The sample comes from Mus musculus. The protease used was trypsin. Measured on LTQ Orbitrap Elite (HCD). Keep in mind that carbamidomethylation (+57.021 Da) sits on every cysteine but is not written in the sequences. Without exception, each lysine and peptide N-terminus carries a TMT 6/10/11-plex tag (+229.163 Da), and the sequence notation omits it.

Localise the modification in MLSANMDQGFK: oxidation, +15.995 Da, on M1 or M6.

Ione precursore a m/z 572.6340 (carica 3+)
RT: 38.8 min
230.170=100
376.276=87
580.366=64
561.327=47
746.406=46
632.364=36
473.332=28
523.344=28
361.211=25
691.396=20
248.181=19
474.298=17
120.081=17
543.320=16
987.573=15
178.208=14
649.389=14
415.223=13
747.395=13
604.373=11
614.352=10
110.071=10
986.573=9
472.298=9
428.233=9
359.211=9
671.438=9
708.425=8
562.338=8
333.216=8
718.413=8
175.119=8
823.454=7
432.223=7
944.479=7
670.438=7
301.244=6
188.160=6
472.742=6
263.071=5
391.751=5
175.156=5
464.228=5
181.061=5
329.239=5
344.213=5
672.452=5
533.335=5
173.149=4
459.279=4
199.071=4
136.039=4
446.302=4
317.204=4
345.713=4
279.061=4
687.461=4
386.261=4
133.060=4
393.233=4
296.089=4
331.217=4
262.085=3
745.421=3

Checked against b3 at 561.327, b4 at 632.364 and b5 at 746.406: M6 fits, no fit for M1. With the modification at M6, the peptide reads MLSANM(+15.99)DQGFK.

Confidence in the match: firm, 99%
Peak annotations:
- imm(F), 120.081
- tag ion, 230.170
- internal NM(+15.99), 262.085
- internal M(+15.99)D, 263.071
- a1, 333.216
- b1, 361.211
- y1, 376.276
- a2, 446.302
- b2, 474.298
- y2, 523.344
- a3, 533.335
- b3-H2O, 543.320
- b3, 561.327
- y3, 580.366
- a4, 604.373
- b4-H2O, 614.352
- b4, 632.364
- y4-NH3, 691.396
- y4, 708.425
- a5, 718.413
- b5, 746.406
- y5, 823.454